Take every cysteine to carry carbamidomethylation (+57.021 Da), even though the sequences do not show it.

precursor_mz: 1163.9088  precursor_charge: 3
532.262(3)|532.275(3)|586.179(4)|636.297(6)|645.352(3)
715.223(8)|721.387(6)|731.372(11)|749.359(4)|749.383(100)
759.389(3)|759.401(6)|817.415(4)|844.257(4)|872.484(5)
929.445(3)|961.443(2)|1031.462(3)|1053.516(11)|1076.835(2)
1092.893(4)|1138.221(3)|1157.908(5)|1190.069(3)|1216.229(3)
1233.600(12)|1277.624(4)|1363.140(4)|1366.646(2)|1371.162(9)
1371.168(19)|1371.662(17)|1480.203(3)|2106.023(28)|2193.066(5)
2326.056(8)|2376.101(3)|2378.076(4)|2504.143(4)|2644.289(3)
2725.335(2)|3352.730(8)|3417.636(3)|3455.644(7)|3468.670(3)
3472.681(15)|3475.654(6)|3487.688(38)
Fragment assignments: {"749.383": "b7+", "2106.023": "y20+", "1371.662": "y27++ iso1", "1053.516": "y20++", "731.372": "b7-H2O+", "1371.162": "y27++", "721.387": "a7+", "759.401": "y6+", "1157.908": "precursor-H2O+++", "872.484": "y7+", "2193.066": "y21+", "817.415": "y15++", "2644.289": "y26+", "2376.101": "b25+", "532.275": "y4+", "1190.069": "y23++", "645.352": "y5+"}
Top candidate: IYSGTQVPPPADASPGGNFYGGGNAEILNLDEIR (fairly confident)
Molecular formula: C154H233N41O52; Theoretical neutral mass: 3488.6848 Da; Intensity explained: 53%; Bond coverage: 11 of 33; From protein: Uncharacterized protein (A0A6M4B741); Location: 94-127; Precursor neutral mass: 3488.705 Da; Specificity: one end was not made by the enzyme

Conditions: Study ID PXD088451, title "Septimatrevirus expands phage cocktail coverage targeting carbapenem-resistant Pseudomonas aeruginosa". The peptides result from digestion with trypsin. Instrument used: timsTOF HT.